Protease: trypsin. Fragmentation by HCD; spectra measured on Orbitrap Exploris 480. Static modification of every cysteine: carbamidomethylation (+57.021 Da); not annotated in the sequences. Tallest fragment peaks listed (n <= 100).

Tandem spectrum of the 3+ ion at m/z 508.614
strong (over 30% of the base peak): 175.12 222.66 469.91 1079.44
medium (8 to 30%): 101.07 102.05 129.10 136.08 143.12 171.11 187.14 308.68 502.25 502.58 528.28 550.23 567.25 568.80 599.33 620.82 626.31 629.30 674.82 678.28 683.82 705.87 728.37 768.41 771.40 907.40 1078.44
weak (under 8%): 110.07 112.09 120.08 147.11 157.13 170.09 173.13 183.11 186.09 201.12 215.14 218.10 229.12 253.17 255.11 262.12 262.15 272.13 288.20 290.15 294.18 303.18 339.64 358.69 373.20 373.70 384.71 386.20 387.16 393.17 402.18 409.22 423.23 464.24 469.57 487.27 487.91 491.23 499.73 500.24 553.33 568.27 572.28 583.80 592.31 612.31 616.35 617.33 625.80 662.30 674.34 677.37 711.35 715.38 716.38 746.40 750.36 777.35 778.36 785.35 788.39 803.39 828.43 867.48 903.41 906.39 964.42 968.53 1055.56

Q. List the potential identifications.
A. LGLGQSTVSQHIQR [0.99]

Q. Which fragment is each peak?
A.
* 101.07 = immonium Q
* 110.07 = immonium H
* 112.09 = immonium R-NH3
* 143.12 = a2
* 171.11 = b2
* 175.12 = y1
* 303.18 = y2
* 384.71 = y6 2+
* 528.28 = y9 2+
* 553.33 = y4
* 583.80 = y10-NH3 2+
* 592.31 = y10 2+
* 612.31 = y11-NH3 2+
* 620.82 = y11 2+
* 677.37 = y12 2+
* 705.87 = y13 2+
* 768.41 = y6
* 867.48 = y7
* 968.53 = y8
* 1055.56 = y9

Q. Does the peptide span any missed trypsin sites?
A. No missed sites.

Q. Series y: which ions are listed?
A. y1, y2, y4, y6, y7, y8, y9, y10, y11, y12 and y13.